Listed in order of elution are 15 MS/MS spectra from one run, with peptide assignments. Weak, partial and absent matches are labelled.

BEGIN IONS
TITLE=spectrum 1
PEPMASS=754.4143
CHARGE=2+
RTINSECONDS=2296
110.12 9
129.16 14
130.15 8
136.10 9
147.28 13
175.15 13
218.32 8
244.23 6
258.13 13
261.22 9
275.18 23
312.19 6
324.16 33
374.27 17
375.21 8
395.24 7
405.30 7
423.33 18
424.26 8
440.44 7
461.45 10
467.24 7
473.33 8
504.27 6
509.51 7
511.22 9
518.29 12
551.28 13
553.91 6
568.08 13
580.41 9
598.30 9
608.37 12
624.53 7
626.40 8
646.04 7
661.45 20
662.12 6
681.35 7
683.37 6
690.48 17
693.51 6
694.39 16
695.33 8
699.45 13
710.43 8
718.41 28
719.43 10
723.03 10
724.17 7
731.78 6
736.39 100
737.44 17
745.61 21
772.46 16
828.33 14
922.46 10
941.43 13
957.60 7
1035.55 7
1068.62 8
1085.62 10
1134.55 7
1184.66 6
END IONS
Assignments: H immonium 110.12, y1-H2O 129.16, y1 147.28, y2 218.32, y3-NH3 258.13, y3 275.18, b3 324.16, y4 374.27, a4 395.24, b4-H2O 405.30, b4 423.33, y5 473.33, b9^2 518.29, b5 551.28, y12^2 661.45, b13^2 681.35, b6-H2O 718.41, b6 736.39, b6+i 737.44, prec-H2O^2 745.61, y8 772.46, b8 922.46, y9 957.60, b9 1035.55, y10-NH3 1068.62, y10 1085.62, b10 1134.55, y11 1184.66
Call: ADHVQK(cam)GEIVVGAK
Assignment confidence: 0.75

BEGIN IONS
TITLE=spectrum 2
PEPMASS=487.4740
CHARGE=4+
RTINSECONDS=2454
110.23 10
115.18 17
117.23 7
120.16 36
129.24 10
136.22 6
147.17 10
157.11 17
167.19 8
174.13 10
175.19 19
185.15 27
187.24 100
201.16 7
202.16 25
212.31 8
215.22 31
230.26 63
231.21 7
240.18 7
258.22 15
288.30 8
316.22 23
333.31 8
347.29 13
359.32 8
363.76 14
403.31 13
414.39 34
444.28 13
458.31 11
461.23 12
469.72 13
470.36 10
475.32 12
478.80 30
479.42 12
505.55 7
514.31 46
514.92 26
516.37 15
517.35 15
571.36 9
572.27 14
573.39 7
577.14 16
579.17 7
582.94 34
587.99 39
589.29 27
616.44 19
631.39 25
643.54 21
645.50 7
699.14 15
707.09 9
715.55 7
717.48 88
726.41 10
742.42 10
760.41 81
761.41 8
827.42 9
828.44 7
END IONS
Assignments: H immonium 110.23, F immonium 120.16, y1-H2O 157.11, a2 or y3^2 174.13, y1 175.19, b2-NH3 185.15, b2 202.16, y3 347.29, y6^2 363.76, y7^2 414.39, y4-NH3 458.31, y4 475.32, y8^2 478.80, y9^2 514.31, y5-H2O 571.36, y14^3 582.94, y10^2 587.99, y5 589.29, b5 645.50, y6 726.41, y7 827.42
Call: SNPW(diox)QQFAETHNKGDR
Assignment confidence: 0.85

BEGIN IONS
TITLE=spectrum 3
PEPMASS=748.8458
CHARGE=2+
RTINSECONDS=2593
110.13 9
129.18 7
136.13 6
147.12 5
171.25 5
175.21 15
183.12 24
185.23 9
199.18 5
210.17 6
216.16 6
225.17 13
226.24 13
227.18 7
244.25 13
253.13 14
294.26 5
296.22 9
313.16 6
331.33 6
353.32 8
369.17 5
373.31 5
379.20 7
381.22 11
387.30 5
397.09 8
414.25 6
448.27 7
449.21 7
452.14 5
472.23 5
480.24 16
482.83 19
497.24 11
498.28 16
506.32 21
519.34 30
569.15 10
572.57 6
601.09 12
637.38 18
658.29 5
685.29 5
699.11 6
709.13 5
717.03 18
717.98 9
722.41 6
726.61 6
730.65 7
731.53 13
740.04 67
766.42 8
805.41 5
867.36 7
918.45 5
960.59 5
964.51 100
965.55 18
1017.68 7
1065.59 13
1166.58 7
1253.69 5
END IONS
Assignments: Y immonium 136.13, y1 175.21, a2 216.16, b2 244.25, b3-H2O 313.16, b3 331.33, b4-H2O 414.25, y8^2 482.83, y5 637.38, b7 731.53, prec-H2O^2 740.04, y6 766.42, y7 867.36, y8 964.51, y8+i 965.55, y9 1065.59, y10 1166.58, y11 1253.69
Call: Q(deam)NSTTPTEGYIER
Assignment confidence: 0.70
Other candidates: QN(deam)STTPTEGYIER (prob. 0.30)

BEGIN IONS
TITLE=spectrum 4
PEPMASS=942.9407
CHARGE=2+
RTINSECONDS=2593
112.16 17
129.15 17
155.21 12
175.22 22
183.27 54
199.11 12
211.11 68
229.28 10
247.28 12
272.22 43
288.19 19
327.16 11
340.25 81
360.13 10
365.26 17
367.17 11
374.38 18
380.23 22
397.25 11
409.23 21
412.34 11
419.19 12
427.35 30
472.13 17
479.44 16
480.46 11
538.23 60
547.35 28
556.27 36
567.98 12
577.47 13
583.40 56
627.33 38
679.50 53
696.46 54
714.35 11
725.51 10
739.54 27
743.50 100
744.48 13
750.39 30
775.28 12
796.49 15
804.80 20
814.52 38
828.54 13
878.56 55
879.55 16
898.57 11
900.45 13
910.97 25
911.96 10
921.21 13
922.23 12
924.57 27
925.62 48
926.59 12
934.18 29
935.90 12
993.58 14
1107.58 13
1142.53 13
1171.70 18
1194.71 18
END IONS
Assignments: a1 112.16, y1 175.22, a2 183.27, b2 211.11, y2 272.22, b3 340.25, b4-H2O 409.23, y3 419.19, b4 427.35, b5-H2O 538.23, y4 547.35, b5 556.27, b6 627.33, b7-H2O 696.46, b7 714.35, y6-H2O 725.51, y6 743.50, y6+i 744.48, y7-H2O 796.49, y7 814.52, b8 828.54, y8-H2O 924.57, prec-H2O^2 934.18, b11 1142.53, y10 1171.70
Call: (+26)-LAESEASNDQAPVQM(ox)PR
Assignment confidence: 0.90

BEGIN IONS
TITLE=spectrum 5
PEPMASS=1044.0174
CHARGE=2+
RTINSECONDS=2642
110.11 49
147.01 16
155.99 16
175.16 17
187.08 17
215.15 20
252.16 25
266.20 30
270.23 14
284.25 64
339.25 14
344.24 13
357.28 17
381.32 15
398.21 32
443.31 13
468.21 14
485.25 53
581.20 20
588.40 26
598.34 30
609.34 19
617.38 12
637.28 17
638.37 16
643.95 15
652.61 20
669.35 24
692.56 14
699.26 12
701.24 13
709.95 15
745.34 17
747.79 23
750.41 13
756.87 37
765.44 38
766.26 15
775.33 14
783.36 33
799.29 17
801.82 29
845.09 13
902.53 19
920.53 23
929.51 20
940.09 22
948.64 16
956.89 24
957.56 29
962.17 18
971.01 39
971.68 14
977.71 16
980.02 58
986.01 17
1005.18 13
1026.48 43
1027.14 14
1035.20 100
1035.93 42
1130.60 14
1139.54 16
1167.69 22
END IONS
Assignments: H immonium 110.11, y1 147.01, a2 187.08, b2 215.15, y2-H2O 266.20, y2 284.25, y3 398.21, b4 443.31, y4-NH3 468.21, y4 485.25, y5 598.34, y6 669.35, y13^2 765.44, y7 783.36, y8-H2O or b16^2 902.53, y8 920.53, a8 929.51, b8 957.56, b17^2 971.01, prec-H2O^2 1035.20, prec-NH3^2 1035.93, y10 1130.60, b10 1167.69
Call: DVVEDN(deam)RQPLHNALSNHK
Assignment confidence: 0.55
Other candidates: DVVEDNRQ(deam)PLHNALSNHK (prob. 0.45)

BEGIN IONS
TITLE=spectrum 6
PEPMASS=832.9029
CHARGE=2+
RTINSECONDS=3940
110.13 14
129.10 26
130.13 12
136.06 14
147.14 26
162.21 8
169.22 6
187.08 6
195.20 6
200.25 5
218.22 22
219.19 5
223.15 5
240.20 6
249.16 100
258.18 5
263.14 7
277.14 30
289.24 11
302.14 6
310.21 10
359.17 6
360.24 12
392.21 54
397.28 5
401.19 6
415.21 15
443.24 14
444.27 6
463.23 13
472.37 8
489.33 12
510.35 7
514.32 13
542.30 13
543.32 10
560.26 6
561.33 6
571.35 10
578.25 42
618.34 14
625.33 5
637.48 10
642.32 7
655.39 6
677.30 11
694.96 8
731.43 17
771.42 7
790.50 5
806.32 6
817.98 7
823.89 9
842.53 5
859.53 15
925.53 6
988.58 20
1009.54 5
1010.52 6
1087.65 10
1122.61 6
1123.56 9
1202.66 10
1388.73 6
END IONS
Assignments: y1-H2O 129.10, Y immonium 136.06, y1 147.14, y2-H2O 200.25, y2 218.22, a2 249.16, b2 277.14, y3 289.24, y4 360.24, b3 392.21, b4 463.23, y5-NH3 472.37, y5 489.33, b5-H2O 560.26, b5 578.25, y6 618.34, y12^2 637.48, b6 677.30, y13^2 694.96, y7 731.43, b7 806.32, prec-H2O^2 823.89, y8-NH3 842.53, y8 859.53, y9 988.58, y10 1087.65, y11 1202.66, y13 1388.73
Call: (+26)-SYDADVEKLEEAAAK
Assignment confidence: 0.85

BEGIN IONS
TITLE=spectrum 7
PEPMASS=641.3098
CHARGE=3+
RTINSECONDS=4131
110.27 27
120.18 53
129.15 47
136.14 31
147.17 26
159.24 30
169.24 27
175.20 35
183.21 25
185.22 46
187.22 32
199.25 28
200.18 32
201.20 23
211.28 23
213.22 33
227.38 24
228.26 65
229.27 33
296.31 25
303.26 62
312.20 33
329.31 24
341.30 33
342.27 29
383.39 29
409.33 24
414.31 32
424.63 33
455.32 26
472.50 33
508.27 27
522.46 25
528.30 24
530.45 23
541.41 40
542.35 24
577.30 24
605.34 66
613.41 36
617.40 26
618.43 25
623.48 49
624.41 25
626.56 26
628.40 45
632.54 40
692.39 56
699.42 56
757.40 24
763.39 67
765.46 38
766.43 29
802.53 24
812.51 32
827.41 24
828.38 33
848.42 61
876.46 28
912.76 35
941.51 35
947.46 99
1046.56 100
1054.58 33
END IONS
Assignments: no ion series assigned
Call: unassigned

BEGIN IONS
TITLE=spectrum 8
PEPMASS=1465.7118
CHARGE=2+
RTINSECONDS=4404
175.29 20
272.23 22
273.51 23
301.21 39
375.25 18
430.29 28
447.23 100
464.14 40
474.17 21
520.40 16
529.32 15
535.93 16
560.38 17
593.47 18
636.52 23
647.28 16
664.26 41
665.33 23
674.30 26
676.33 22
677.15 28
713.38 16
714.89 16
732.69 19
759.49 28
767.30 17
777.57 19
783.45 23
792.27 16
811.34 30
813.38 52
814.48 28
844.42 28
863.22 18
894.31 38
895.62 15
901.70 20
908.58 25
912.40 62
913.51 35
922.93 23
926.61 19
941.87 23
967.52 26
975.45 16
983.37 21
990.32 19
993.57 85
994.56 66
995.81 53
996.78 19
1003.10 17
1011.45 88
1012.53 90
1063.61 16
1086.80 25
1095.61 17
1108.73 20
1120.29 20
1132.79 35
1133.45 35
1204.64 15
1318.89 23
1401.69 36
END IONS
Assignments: y2-NH3 272.23, b2 301.21, y4-NH3 430.29, y4 447.23, b3 464.14, b5-NH3 647.28, b5 664.26, b5+i 665.33, y13^2 674.30, y7 676.33, b6 811.34, y8 813.38, y8+i 814.48, b7-H2O 894.31, b7 912.40, b7+i 913.51, a8 983.37, b8 1011.45, y10 1063.61, y21^2 1133.45
Call: YHYEAFTVPYPTLNLGHIHGGDASNR via the M+1 peak
Assignment confidence: 0.98

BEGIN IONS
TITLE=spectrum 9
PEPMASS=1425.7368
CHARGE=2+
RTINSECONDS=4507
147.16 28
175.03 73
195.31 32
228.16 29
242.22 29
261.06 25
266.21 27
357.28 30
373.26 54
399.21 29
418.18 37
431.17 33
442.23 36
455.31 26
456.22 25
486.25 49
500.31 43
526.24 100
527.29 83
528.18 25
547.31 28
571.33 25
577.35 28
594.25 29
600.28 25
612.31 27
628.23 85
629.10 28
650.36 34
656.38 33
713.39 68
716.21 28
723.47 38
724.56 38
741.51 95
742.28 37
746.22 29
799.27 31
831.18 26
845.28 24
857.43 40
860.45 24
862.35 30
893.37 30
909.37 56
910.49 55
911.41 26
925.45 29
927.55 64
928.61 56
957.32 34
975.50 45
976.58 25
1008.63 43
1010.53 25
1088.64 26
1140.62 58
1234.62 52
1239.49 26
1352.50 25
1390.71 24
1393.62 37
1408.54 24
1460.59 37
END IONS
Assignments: y1 147.16, b2 242.22, y3 373.26, b4 442.23, y4 486.25, b5 571.33, a6 600.28, b6 628.23, b6+i 629.10, a7 713.39, b7-H2O 723.47, b7 741.51, y8 909.37, b8 927.55, y9 1008.63, y11 1234.62, y13 1460.59
Call: LKAEEGIWM(ox)TDVPEPEVGHNDLLIK via the M+1 peak
Assignment confidence: 0.90

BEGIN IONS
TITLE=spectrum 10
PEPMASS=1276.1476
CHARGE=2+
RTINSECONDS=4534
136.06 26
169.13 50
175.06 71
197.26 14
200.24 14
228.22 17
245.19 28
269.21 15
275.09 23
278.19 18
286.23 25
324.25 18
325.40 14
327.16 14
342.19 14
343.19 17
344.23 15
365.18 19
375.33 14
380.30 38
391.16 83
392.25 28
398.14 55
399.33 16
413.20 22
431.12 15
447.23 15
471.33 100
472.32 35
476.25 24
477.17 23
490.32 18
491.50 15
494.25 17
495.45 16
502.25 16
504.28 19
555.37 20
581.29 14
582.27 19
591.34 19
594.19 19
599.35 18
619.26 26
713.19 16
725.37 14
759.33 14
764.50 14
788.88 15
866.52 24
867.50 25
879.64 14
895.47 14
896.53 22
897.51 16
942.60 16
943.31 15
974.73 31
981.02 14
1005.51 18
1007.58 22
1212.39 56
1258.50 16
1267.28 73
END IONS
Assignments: y1 175.06, b2-NH3 269.21, b2 286.23, b3 343.19, y3 375.33, y4-H2O 504.28, y6-NH3 or b14^2 764.50, b8 866.52, y7 895.47, y16^2 943.31, y8-H2O 1005.51
Call: ERGPLLAEALENPHQNVC(cam)FSLR via the M+1 peak
Assignment confidence: 0.45

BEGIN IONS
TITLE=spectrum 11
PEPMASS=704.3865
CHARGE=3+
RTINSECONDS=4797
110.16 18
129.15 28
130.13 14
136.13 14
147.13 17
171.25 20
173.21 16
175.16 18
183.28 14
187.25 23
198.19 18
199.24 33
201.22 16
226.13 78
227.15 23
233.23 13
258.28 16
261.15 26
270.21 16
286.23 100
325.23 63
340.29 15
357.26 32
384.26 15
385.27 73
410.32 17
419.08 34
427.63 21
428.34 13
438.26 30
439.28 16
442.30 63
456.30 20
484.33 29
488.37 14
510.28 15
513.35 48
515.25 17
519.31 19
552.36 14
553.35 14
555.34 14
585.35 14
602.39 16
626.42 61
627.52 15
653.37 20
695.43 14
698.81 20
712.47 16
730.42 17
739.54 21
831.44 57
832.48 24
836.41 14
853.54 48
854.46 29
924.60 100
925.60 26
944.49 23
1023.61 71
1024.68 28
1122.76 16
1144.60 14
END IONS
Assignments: y1-H2O 129.15, y1 147.13, a2 198.19, b2 226.13, y2 261.15, b3 325.23, y3-NH3 357.26, a4 410.32, b4 438.26, b9^2 484.33, y4 488.37, b5 552.36, y5-NH3 585.35, y5 602.39, b6 653.37, y6 730.42, y7 831.44, y7+i 832.48, b8-H2O 836.41, y8 944.49, y10 1144.60
Call: (+26)-AQVINTNSLSLLTQNNLNK
Assignment confidence: 0.90

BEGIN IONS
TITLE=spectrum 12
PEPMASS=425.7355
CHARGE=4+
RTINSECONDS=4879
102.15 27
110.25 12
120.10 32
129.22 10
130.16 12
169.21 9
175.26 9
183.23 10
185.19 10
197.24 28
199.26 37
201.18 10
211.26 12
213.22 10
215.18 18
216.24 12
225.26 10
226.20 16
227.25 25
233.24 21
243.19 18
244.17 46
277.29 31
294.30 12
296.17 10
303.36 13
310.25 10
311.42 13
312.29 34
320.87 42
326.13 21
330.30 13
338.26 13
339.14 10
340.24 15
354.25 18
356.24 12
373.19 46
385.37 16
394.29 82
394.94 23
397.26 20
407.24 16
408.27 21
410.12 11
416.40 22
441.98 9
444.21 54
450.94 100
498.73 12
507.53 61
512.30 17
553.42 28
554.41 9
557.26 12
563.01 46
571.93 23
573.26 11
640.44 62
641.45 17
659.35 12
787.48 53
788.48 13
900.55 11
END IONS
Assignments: H immonium 110.25, F immonium 120.10, y1-NH3 130.16, b2 244.17, y4^2 277.29, y2 303.36, y5^2 320.87, b3 373.19, y6^2 394.29, y3 416.40, b4 444.21, y7^2 450.94, y8^2 507.53, y4 553.42, y4+i 554.41, b5 557.26, y9^2 571.93, y5 640.44, y5+i 641.45, y6 787.48, y6+i 788.48, y7 900.55
Call: NEEALELLFSHLRK via the M+1 peak
Assignment confidence: 0.99

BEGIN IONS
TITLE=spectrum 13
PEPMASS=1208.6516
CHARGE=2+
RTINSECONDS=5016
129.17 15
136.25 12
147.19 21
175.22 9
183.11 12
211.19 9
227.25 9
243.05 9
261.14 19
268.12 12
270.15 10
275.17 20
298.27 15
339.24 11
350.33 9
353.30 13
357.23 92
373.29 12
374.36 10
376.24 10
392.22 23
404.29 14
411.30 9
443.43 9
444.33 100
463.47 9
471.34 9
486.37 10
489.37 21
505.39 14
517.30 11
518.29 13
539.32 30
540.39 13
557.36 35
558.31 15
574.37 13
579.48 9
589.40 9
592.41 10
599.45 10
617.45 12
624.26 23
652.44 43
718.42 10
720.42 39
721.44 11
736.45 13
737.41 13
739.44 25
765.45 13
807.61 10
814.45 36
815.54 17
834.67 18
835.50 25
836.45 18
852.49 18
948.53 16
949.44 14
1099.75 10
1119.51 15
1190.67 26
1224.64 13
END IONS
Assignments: y1 147.19, y3 275.17, b3-H2O 298.27, b4 373.29, y4 404.29, b5 486.37, y5 517.30, b6 599.45, b7-H2O 718.42, b7 736.45, y8 814.45, y8+i 815.54, b8 835.50, b9 948.53
Call: FAPGIIHVIDEPLAQPEALEAGK via the M+1 peak
Assignment confidence: 0.85

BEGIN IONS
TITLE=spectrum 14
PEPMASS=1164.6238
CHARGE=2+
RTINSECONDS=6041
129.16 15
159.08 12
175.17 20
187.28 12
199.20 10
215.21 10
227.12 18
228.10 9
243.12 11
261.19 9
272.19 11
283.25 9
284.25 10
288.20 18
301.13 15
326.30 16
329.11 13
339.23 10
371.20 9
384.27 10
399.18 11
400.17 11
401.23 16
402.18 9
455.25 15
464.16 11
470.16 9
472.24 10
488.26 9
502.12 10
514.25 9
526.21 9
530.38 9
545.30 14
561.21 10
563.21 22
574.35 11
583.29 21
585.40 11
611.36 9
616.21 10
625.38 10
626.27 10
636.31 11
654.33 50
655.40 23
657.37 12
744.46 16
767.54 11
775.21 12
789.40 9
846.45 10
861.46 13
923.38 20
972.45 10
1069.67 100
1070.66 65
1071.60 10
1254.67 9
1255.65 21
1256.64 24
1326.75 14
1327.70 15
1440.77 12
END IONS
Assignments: W immonium 159.08, y1 175.17, a2 199.20, b2 227.12, y2 288.20, y3-NH3 384.27, y3 401.23, b5 514.25, b7 789.40, y9 or y17^2 972.45, y10 1069.67, y10+i 1070.66, y11 1255.65, y12 1326.75, a12 1327.70
Call: LLTGEC(cam)DVLAWPAASQLTILR via the M+1 peak
Assignment confidence: 0.90
Other candidates: LLTGEC(cam)DVLAWPAASQ(deam)LTILR (prob. 0.05)

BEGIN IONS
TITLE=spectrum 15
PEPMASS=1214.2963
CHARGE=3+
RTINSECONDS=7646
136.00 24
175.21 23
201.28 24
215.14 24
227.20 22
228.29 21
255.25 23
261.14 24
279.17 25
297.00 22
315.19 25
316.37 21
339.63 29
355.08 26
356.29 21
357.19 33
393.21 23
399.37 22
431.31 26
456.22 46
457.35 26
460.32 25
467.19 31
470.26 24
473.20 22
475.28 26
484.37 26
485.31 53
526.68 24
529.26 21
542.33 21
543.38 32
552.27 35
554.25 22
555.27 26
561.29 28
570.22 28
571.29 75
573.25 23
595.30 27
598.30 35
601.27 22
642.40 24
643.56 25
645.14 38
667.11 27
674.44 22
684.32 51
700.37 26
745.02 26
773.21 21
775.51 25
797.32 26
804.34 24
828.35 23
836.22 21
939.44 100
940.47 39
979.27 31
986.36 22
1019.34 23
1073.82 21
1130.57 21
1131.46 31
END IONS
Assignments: Y immonium 136.00, y1 175.21, a2 227.20, b2 255.25, y4 456.22, b4-H2O 467.19, y9^2 470.26, b4 485.31, y5 543.38, b5 598.30, y6 642.40, y22^3 828.35, y9 939.44, y9+i 940.47
Call: (ac)-IVTEIFDEVAEAHLIQPTFITEYPAEVSPLAR
Assignment confidence: 0.40

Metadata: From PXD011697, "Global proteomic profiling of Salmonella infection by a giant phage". Sample source (organism): Salmonella phage SPN3US. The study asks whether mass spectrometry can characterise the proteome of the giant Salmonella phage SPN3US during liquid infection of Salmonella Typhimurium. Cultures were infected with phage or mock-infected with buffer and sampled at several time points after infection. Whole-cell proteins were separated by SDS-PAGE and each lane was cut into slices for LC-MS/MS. Conditions of this sample: material: cells; medium: M9CA medium with glucose. The protein sample was treated with trypsin for digestion. Instrument of acquisition: Orbitrap Fusion Lumos. Fragment masses are of low resolution, good to about 0.5 m/z.